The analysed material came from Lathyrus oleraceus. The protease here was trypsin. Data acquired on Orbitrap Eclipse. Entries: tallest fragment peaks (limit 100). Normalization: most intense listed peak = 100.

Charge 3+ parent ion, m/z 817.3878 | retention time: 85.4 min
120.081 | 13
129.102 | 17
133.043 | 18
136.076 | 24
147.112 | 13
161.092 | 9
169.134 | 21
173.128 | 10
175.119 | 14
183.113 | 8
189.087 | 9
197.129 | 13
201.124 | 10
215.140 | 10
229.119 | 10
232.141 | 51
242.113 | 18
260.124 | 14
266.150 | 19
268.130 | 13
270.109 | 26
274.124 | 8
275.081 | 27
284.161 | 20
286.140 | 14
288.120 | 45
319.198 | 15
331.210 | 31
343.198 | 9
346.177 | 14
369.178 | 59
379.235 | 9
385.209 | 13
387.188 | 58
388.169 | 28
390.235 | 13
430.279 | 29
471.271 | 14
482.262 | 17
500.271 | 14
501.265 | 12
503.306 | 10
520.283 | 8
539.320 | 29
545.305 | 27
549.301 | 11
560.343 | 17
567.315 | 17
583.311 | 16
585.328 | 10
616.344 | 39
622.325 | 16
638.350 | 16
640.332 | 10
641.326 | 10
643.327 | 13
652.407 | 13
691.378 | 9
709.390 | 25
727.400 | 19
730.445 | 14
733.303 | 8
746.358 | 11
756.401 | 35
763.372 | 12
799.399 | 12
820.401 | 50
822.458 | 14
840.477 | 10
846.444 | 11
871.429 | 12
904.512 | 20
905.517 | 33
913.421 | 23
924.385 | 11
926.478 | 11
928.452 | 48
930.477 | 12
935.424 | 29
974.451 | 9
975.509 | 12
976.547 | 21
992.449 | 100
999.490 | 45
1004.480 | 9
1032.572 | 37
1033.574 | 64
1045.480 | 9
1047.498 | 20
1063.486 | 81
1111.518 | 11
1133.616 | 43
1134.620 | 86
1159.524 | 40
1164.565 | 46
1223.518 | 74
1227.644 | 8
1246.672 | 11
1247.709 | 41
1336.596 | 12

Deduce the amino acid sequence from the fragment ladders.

The precursor, m/z 817.3878 with charge state 3+, has neutral mass 2449.142 Da.

Stepping through the y ions from the C-terminus, beginning from water plus a proton (19.018):
y1 175.119: +156.101 = R
y2 232.141: +57.022 = G
y3 331.210: +99.069 = V
y4 430.279: +99.069 = V
y5 545.305: +115.026 = D
y6 616.344: +71.039 = A
y7 763.372: +147.028 = M(+15.99)
y8 820.401: +57.029 = G
y9 935.424: +115.023 = D
y10 992.449: +57.025 = G
y11 1063.486: +71.037 = A
y12 1223.518: +160.032 = C(+57.02)
y13 1336.596: +113.078 = L/I
Last y ion to whole peptide (MH+): 1113.55 = unidentified residues

Starting from a proton (1.007), the b series reads from the N-terminus:
b2 189.087: +188.080 = a gap that may be G + M, or S + T (this step gives no order)
b3 286.140: +97.053 = P
b4 385.209: +99.069 = V
b6 585.328: +200.119 = a gap that may be L/I + S, or T + V (this step gives no order)
b8 727.400: +142.072 = tentatively A + A
b9 840.477: +113.077 = L/I
b(n) 1227.644: +387.167 = unidentified residues

The complement of y 1336.596 lies 274.08 from b 840.477: a gap that may be C(+57.02) + N (this step gives no order)

Result: [188.080 Da]PV[200.119 Da][142.072 Da]L[274.08 Da]LC[Carbamidomethyl]AGDGM[Oxidation]ADVVGR, incomplete where a mass is shown. Any L could be I.

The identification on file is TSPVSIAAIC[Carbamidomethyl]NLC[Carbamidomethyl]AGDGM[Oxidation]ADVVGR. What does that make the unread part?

188.080 = TS (calculated 188.080)
200.119 = SI (calculated 200.116)
142.072 = AA (calculated 142.074)
274.08 = C[Carbamidomethyl]N (calculated 274.074)
Calculated mass 2449.140 Da; observed 2449.142 Da.

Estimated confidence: 99%
Fragment annotation:
ion	m/z
imm(C(cam))	133.043
a2	161.092
y1	175.119
b2	189.087
y2	232.141
SPV-H2O internal	266.150
b3-H2O	268.130
SPV internal	284.161
b3	286.140
y3	331.210
SIAA internal	343.198
b4	385.209
IC[Carbamidomethyl]N internal	388.169
y4	430.279
PVSIAA internal	539.320
y5	545.305
b6-H2O	567.315
b6	585.328
y6	616.344
b7-H2O	638.350
b8-H2O	709.390
b8	727.400
y7-NH3	746.358
y8-CH4SO	756.401
y7	763.372
y8	820.401
b9	840.477
y9-CH4SO	871.429
y10-CH4SO	928.452
y9	935.424
y10	992.449
y11-CH4SO	999.490
y11-H2O	1045.480
y11	1063.486
y12-CH4SO	1159.524
y12	1223.518
b12	1227.644
y13	1336.596